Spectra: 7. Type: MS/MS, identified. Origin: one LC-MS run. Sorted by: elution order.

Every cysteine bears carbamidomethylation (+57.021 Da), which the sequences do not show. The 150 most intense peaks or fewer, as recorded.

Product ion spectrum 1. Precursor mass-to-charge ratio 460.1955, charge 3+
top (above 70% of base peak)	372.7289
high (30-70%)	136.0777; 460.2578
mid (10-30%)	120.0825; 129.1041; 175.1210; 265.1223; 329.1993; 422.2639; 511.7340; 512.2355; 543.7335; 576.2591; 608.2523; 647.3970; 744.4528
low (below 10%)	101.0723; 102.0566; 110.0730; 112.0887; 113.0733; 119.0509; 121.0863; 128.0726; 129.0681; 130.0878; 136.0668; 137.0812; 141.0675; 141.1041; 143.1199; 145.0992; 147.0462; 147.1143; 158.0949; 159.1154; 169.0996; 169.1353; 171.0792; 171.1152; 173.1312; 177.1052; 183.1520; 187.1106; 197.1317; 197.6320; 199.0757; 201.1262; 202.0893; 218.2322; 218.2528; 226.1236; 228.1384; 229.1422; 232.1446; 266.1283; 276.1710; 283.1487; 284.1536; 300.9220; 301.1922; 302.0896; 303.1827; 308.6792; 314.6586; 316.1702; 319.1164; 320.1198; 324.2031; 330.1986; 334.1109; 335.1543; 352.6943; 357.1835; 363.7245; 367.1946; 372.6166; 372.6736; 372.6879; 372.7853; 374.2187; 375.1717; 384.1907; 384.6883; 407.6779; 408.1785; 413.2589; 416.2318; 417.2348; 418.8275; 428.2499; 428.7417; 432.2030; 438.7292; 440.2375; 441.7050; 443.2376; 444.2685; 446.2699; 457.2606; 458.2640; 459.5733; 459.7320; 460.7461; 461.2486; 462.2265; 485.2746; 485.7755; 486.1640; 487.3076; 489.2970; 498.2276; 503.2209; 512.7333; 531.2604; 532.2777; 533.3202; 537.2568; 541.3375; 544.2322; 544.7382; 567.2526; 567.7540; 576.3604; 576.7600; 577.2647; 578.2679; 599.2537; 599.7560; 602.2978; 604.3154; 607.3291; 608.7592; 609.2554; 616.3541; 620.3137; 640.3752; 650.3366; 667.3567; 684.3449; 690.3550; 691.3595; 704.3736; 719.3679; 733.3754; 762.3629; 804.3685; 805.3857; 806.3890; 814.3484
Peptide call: YEGM(ox)DRFECR (confidence 0.95)
Identified fragments: 136.0777: Y immonium, 511.7340: y8-CH4SO 2+, 576.2591: y9-CH4SO 2+, 543.7335: y8 2+, 120.0825: F immonium, 265.1223: a2, 608.2523: y9 2+, 512.2355: y8-CH4SO 2+ isotope, 175.1210: y1, 576.7600: y9-CH4SO 2+ isotope, 544.2322: y8 2+ isotope, 608.7592: y9 2+ isotope, 335.1543: y2, 599.2537: y9-H2O 2+, 577.2647: y9-CH4SO 2+ 2nd isotope, 137.0812: Y immonium isotope, 384.1907: y5 2+, 121.0863: F immonium isotope, 102.0566: E immonium, 512.7333: y8-CH4SO 2+ 2nd isotope, 609.2554: y9 2+ 2nd isotope, 544.7382: y8 2+ 2nd isotope, 112.0887: R-NH3 immonium, 266.1283: a2 isotope, 599.7560: y9-H2O 2+ isotope, 158.0949: y1-NH3, 441.7050: y6 2+, 334.1109: int(EGM(ox))

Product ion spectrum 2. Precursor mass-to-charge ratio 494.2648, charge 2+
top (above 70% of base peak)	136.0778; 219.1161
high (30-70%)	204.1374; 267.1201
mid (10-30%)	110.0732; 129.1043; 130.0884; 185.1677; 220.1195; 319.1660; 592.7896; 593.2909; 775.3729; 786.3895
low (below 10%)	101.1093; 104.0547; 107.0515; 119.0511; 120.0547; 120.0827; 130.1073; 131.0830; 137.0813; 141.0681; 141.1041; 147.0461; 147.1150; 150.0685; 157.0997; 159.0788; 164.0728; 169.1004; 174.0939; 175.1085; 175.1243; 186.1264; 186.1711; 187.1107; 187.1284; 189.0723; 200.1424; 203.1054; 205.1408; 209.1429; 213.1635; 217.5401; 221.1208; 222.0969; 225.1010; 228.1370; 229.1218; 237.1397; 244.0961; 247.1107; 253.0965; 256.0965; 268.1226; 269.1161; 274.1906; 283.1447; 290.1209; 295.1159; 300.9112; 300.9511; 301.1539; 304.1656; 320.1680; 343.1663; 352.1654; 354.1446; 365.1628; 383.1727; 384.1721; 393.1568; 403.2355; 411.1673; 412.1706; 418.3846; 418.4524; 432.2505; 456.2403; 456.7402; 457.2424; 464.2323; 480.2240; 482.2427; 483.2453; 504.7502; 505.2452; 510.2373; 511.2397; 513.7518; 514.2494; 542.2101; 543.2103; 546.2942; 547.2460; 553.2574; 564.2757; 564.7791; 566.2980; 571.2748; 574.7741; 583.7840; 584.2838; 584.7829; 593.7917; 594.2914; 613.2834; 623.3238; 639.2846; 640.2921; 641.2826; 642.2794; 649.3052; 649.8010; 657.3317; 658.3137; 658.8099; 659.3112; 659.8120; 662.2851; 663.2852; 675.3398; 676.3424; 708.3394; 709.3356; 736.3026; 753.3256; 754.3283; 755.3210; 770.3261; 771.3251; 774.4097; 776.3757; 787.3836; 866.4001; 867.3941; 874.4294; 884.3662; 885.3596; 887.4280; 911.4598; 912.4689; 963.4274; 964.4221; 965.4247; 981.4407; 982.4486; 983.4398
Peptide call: LVIDNEER (confidence 0.90)
Identified fragments: 775.3729: y6, 185.1677: a2, 662.2851: y5, 776.3757: y6 isotope, 213.1635: b2, 547.2460: y4, 874.4294: y7, 663.2852: y5 isotope, 304.1656: y2, 175.1243: y1, 186.1711: a2 isotope
Probably mixed in: YMGTDHVENIDGK, charge 3, m/z 493.57; its peaks: 147.1150: y1, 204.1374: y2, 295.1159: b2, 319.1660: y3, 432.2505: y4, 546.2942: y5, 675.3398: y6, 774.4097: y7

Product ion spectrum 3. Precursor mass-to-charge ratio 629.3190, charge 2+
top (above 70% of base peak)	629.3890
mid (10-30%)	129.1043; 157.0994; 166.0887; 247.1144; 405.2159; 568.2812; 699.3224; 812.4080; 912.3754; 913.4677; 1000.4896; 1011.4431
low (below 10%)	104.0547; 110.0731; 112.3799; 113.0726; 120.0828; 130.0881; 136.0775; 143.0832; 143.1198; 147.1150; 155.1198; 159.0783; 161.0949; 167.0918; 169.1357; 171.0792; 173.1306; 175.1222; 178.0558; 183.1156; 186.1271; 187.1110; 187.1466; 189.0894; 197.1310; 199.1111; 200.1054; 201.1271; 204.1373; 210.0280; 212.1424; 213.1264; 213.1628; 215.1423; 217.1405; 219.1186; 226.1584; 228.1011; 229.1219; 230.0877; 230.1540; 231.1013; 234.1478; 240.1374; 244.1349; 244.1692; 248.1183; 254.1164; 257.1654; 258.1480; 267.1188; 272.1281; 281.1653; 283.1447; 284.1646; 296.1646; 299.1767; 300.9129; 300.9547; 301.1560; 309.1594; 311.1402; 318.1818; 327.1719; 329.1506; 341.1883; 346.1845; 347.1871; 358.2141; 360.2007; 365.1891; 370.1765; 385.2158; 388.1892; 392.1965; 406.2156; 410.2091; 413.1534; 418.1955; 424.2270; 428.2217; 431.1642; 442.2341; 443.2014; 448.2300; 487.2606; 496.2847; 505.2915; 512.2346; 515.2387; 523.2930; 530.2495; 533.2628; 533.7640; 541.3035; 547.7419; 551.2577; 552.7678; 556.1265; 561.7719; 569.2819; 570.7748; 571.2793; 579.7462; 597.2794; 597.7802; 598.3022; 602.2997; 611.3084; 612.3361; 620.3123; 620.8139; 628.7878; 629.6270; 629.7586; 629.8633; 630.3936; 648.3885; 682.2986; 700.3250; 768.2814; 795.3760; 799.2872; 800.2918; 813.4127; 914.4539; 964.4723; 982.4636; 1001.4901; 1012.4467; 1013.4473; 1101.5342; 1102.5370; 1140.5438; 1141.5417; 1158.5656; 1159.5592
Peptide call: VGTSTIMYSNGK (confidence 0.99)
Identified fragments: 699.3224: y6, 568.2812: y5, 812.4080: y7, 129.1043: a2, 405.2159: y4, 157.0994: b2, 1000.4896: y9, 1158.5656: y11, 346.1845: int(TIM), 700.3250: y6 isotope, 258.1480: b3, 147.1150: y1, 318.1818: y3, 813.4127: y7 isotope, 136.0775: Y immonium, 1001.4901: y9 isotope, 327.1719: b4-H2O, 569.2819: y5 isotope, 570.7748: y11-H2O 2+, 204.1373: y2, 620.8139: parent-H2O 2+ isotope, 1101.5342: y10, 1159.5592: y11 isotope, 620.3123: parent-H2O 2+, 551.2577: y5-NH3, 301.1560: y3-NH3, 428.2217: b5-H2O, 388.1892: y4-NH3, 104.0547: M immonium, 130.0881: y1-NH3, 240.1374: b3-H2O, 541.3035: b6-H2O, 1140.5438: y11-H2O, 1102.5370: y10 isotope, 187.1110: y2-NH3, 571.2793: y11-H2O 2+ isotope, 682.2986: y6-NH3, 448.2300: y8-H2O 2+, 406.2156: y4 isotope, 230.1540: a3, 347.1871: int(TIM) isotope, 1141.5417: y11-H2O isotope, 795.3760: y7-NH3, 186.1271: y2-H2O

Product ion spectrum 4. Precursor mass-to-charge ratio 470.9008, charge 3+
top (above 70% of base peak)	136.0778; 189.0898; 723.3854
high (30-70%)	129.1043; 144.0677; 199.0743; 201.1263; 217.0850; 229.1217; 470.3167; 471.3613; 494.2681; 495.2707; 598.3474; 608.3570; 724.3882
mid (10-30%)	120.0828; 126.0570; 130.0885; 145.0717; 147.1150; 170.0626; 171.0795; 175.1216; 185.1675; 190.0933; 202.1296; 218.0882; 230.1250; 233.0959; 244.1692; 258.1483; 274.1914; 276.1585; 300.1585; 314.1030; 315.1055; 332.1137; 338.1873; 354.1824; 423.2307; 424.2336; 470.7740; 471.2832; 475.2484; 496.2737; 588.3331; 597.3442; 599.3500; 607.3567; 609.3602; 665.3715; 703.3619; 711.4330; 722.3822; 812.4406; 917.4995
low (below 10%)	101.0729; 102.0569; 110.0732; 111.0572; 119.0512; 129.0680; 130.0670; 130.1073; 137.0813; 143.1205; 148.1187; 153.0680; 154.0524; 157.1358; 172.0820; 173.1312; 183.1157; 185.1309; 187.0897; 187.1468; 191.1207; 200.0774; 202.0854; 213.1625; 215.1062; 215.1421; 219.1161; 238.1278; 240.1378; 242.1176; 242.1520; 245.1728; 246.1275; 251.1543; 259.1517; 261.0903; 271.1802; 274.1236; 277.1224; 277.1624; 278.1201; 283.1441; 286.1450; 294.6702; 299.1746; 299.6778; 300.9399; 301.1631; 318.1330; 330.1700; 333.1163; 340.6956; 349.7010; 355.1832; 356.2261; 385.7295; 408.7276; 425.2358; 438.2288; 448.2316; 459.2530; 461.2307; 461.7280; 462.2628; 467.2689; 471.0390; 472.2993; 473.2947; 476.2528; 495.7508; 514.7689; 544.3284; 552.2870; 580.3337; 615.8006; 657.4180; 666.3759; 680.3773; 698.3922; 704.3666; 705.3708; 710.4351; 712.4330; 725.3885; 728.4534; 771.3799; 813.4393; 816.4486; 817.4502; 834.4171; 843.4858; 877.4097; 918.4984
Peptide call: YNSETLDIHYR (confidence 0.90)
Identified fragments: 136.0778: Y immonium, 703.3619: y5, 175.1216: y1, 475.2484: y3, 588.3331: y4, 917.4995: y7, 338.1873: y2, 816.4486: y6, 110.0732: H immonium, 278.1201: b2, 459.2530: y7 2+, 704.3666: y5 isotope, 238.1278: y3 2+, 294.6702: y4 2+, 102.0569: E immonium, 261.0903: b2-NH3, 137.0813: Y immonium isotope, 817.4502: y6 isotope, 918.4984: y7 isotope, 705.3708: y5 2nd isotope, 408.7276: y6 2+, 476.2528: y3 isotope, 615.8006: y10-NH3 2+, 514.7689: y8-H2O 2+
Probably mixed in: DTDLAFEK, charge 2, m/z 469.73; its peaks: 147.1150: y1, 217.0850: b2, 276.1585: y2, 332.1137: b3, 423.2307: y3, 494.2681: y4, 607.3567: y5, 722.3822: y6

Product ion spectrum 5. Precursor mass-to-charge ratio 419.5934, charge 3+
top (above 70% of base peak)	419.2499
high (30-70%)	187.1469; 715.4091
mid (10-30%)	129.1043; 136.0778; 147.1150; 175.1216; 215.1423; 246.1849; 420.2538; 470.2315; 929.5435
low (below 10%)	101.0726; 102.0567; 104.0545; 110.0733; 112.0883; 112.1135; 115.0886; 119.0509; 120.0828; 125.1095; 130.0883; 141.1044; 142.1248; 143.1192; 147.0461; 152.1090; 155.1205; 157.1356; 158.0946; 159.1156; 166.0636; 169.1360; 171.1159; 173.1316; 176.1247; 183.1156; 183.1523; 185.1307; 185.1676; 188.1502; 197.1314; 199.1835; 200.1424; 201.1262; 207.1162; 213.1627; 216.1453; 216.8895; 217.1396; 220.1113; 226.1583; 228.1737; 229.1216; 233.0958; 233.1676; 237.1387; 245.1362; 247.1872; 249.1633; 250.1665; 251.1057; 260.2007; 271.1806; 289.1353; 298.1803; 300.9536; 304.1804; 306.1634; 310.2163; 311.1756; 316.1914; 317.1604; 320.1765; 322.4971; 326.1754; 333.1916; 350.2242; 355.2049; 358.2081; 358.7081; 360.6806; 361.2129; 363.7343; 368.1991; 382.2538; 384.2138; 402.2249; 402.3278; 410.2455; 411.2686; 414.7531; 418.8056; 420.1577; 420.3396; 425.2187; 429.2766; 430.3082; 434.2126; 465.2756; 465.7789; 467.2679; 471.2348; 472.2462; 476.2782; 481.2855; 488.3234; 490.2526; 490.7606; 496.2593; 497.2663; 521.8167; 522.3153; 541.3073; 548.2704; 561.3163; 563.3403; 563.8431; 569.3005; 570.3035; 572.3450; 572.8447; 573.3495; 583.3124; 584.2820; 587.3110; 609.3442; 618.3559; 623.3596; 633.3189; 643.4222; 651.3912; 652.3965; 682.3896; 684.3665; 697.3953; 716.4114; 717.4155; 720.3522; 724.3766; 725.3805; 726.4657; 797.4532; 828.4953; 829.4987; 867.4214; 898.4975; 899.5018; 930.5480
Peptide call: LTITIPKEDVK (confidence 0.99)
Identified fragments: 187.1469: a2, 715.4091: y6, 246.1849: y2, 215.1423: b2, 129.1043: y1-H2O, 147.1150: y1, 470.2315: int(PKED), 929.5435: y8, 716.4114: y6 isotope, 197.1314: b2-H2O, 569.3005: int(PKEDV), 298.1803: int(TIT-H2O), 316.1914: int(TIT), 358.2081: y6 2+, 130.0883: y1-NH3, 521.8167: y9 2+, 828.4953: y7, 572.3450: y10 2+, 930.5480: y8 isotope, 226.1583: int(PK), 522.3153: y9 2+ isotope, 310.2163: b3-H2O, 188.1502: a2 isotope, 411.2686: b4-H2O, 471.2348: int(PKED) isotope, 465.2756: y8 2+, 228.1737: y2-H2O, 247.1872: y2 isotope, 572.8447: y10 2+ isotope, 490.2526: y4, 414.7531: y7 2+, 216.1453: b2 isotope, 618.3559: y5, 697.3953: y6-H2O, 829.4987: y7 isotope, 358.7081: y6 2+ isotope, 472.2462: y4-H2O, 102.0567: E immonium, 563.3403: y10-H2O 2+, 361.2129: y3, 570.3035: int(PKEDV) isotope, 573.3495: y10 2+ 2nd isotope, 465.7789: y8 2+ isotope, 717.4155: y6 2nd isotope, 355.2049: int(PKE), 429.2766: b4, 563.8431: y10-H2O 2+ isotope

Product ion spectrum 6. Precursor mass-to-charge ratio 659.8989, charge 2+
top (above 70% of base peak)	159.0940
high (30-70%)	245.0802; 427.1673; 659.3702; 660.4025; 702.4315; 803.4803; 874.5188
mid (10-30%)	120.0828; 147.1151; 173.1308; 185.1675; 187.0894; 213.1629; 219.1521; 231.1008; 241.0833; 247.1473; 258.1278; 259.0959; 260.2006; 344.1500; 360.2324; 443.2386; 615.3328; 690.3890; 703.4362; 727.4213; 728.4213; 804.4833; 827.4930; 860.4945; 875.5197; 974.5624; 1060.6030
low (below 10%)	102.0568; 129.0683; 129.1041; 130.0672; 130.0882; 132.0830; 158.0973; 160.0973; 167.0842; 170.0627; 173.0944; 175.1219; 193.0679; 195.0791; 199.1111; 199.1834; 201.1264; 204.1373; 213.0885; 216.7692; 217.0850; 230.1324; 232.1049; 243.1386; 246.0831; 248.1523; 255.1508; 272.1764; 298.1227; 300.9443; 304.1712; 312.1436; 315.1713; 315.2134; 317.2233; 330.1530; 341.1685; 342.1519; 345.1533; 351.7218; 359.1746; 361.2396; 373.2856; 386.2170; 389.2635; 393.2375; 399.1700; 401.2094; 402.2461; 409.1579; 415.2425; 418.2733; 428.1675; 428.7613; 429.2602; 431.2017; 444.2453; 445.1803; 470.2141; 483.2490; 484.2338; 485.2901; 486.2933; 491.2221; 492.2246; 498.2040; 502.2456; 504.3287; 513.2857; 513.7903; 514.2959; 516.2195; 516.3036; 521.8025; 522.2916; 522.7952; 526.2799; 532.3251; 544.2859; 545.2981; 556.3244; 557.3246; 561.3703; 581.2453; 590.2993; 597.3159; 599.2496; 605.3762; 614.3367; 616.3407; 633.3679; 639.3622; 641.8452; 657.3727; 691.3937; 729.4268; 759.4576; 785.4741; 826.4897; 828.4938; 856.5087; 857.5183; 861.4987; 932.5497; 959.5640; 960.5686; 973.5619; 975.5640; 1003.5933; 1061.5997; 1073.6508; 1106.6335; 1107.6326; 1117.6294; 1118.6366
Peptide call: IVFVGIGTSGAIGK (confidence 0.99)
Identified fragments: 803.4803: y9, 874.5188: b9, 213.1629: b2, 860.4945: y10, 185.1675: a2, 120.0828: F immonium, 360.2324: b3, 804.4833: y9 isotope, 147.1151: y1, 690.3890: y8, 875.5197: b9 isotope, 1106.6335: y12, 861.4987: y10 isotope, 959.5640: y11, 856.5087: b9-H2O, 129.1041: y1-H2O, 393.2375: y9-H2O 2+, 130.0882: y1-NH3, 204.1373: y2, 317.2233: y3, 1107.6326: y12 isotope, 691.3937: y8 isotope, 402.2461: y9 2+, 785.4741: y9-H2O, 633.3679: y7, 960.5686: y11 isotope, 857.5183: b9-H2O isotope, 361.2396: b3 isotope, 532.3251: y6
Probably mixed in: EEWATPTMIIK, charge 2, m/z 659.85; its peaks: 259.0959: b2, 260.2006: y2, 373.2856: y3, 445.1803: b3, 504.3287: y4, 516.2195: b4, 605.3762: y5, 702.4315: y6, 1060.6030: y9

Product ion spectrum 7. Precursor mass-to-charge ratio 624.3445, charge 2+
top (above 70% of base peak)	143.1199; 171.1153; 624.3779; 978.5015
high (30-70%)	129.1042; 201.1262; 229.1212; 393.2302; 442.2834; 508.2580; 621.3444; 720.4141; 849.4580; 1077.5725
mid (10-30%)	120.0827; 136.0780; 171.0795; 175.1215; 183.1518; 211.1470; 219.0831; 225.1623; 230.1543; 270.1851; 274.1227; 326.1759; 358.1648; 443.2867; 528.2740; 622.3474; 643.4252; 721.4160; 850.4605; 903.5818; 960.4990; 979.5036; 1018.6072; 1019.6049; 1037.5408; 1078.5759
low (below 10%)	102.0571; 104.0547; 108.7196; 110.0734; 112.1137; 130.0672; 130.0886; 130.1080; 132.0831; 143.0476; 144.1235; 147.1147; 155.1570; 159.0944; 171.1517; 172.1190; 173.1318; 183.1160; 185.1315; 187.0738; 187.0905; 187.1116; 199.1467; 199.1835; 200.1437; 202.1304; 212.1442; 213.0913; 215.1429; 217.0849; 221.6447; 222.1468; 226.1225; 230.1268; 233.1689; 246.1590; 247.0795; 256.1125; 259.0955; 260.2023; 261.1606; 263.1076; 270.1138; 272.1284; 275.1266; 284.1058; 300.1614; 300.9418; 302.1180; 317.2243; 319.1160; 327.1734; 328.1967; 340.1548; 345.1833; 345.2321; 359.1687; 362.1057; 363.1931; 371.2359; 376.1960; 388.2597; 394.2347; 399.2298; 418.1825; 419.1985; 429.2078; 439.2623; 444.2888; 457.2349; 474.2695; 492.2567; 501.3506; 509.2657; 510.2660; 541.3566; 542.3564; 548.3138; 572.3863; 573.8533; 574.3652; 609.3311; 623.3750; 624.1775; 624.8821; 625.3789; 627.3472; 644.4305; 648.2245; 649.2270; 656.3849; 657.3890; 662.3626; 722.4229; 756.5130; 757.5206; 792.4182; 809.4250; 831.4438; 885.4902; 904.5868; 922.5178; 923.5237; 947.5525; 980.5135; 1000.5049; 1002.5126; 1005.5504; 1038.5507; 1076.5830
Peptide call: AVVEEVLDFAR (confidence 0.99)
Identified fragments: 171.1153: b2, 143.1199: a2, 978.5015: y8, 849.4580: y7, 621.3444: y5, 1077.5725: y9, 229.1212: int(VE), 720.4141: y6, 508.2580: y4, 393.2302: y3, 201.1262: int(VE-CO), 979.5036: y8 isotope, 1078.5759: y9 isotope, 270.1851: b3, 358.1648: int(VEE), 120.0827: F immonium, 850.4605: y7 isotope, 175.1215: y1, 721.4160: y6 isotope, 622.3474: y5 isotope, 960.4990: y8-H2O, 528.2740: b5, 399.2298: b4, 457.2349: int(VVEE), 609.3311: b6-H2O, 831.4438: y7-H2O, 259.0955: int(EE), 246.1590: y2, 340.1548: int(VEE-H2O), 509.2657: y4 isotope, 199.1467: int(VV), 722.4229: y6 2nd isotope, 171.1517: int(VV-CO), 102.0571: E immonium, 394.2347: y3 isotope, 172.1190: b2 isotope, 144.1235: a2 isotope, 359.1687: int(VEE) isotope, 510.2660: y4 2nd isotope, 230.1268: int(VE) isotope, 371.2359: a4, 202.1304: int(VE-CO) isotope, 980.5135: y8 2nd isotope, 263.1076: int(DF), 627.3472: b6
Probably mixed in: TKDFIAALAGLK, charge 2, m/z 624.38; its peaks: 147.1147: y1, 230.1543: b2, 260.2023: y2, 317.2243: y3, 345.1833: b3, 388.2597: y4, 501.3506: y5, 572.3863: y6, 643.4252: y7, 756.5130: y8, 903.5818: y9, 1018.6072: y10

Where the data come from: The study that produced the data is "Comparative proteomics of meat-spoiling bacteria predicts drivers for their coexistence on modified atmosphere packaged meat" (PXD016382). Digestion of the proteins employed trypsin. Fragment spectra were generated by HCD and measured on Q Exactive HF-X.